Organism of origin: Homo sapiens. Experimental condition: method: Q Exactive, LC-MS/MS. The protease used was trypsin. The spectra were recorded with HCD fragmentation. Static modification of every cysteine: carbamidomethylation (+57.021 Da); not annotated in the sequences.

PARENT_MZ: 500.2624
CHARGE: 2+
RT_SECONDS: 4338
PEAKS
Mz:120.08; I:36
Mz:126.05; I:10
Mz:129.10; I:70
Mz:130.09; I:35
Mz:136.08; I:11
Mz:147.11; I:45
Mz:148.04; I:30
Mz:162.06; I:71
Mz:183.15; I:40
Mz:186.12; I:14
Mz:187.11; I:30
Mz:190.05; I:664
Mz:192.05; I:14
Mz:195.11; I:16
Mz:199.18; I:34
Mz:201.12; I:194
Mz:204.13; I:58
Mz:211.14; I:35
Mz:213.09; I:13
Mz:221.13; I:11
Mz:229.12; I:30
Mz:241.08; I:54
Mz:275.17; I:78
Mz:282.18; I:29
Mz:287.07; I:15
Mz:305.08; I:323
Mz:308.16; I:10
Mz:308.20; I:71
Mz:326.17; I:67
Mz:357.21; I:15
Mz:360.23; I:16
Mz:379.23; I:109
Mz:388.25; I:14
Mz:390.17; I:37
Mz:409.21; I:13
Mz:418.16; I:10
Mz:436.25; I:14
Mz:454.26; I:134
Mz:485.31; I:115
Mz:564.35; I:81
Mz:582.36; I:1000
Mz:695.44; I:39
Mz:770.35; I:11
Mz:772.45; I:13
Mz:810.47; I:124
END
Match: (ac)-M(ox)DIPPLAGK - high
Modifications: acetylation on the N-terminus and oxidation on M1
Elemental formula: C44H74N10O14S
Calculated monoisotopic mass: 998.5107 Da
Mass error: -0.4 ppm
Explained intensity: 88%
Backbone bonds with an ion: 8 of 8
Precursor neutral mass: 998.510 Da
Residues the ladder does not order: none
Fragment annotation: 129.10 (y1-H2O); 130.09 (y1-NH3); 147.11 (y1); 162.06 (a1); 183.15 (int(IP-CO)); 186.12 (y2-H2O); 187.11 (y2-NH3); 190.05 (b1); 195.11 (int(PP)); 201.12 (int(DI-CO)); 204.13 (y2); 211.14 (int(IP)); 229.12 (int(DI)); 241.08 (b2-CH4SO); 275.17 (y3); 282.18 (int(PLA)); 287.07 (b2-H2O); 305.08 (b2); 308.20 (int(IPP)); 326.17 (int(DIP)); 379.23 (int(PPLA)); 388.25 (y4); 390.17 (a3); 418.16 (b3); 436.25 (int(PPLAG)); 485.31 (y5); 582.36 (y6); 695.44 (y7); 810.47 (y8)